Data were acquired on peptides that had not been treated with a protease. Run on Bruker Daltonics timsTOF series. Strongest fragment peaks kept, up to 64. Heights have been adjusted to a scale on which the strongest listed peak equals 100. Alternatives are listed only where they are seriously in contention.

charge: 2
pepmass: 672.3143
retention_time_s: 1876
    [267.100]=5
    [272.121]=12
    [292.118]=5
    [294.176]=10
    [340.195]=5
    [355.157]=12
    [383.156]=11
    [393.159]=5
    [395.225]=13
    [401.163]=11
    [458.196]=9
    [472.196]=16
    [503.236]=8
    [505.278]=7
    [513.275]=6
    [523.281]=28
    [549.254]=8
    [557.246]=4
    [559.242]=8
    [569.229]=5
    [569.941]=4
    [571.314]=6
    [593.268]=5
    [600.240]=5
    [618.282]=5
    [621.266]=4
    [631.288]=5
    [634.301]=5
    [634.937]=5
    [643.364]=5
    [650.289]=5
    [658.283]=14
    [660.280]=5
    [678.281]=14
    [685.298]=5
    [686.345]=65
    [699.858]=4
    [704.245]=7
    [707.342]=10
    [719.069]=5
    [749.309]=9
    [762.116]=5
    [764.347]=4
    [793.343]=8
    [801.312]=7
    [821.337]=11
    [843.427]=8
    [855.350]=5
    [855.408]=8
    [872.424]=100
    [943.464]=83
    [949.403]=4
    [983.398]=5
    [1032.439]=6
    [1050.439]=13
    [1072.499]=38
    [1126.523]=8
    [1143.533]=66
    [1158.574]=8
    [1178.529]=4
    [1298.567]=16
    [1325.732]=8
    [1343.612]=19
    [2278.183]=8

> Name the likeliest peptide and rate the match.
  AEAEAWYQTKF - 99%

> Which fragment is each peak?
272.121 is b3+ | 294.176 is y2+ | 383.156 is b4-H2O+ | 395.225 is y3+ | 401.163 is b4+ | 458.196 is int. AEAW | 472.196 is b5+ | 505.278 is y4-H2O+ | 523.281 is y4+ | 658.283 is b6+ | 686.345 is y5+ | 793.343 is a7+ | 821.337 is b7+ | 872.424 is y6+ | 943.464 is y7+ | 949.403 is b8+ | 1032.439 is b9-H2O+ | 1050.439 is b9+ | 1072.499 is y8+ | 1126.523 is y9-NH3+ | 1143.533 is y9+ | 1178.529 is b10+ | 1343.612 is parent+

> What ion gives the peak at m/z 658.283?
m/z 658.283: b6+, the first 6 residues (AEAEAW), charge 1+.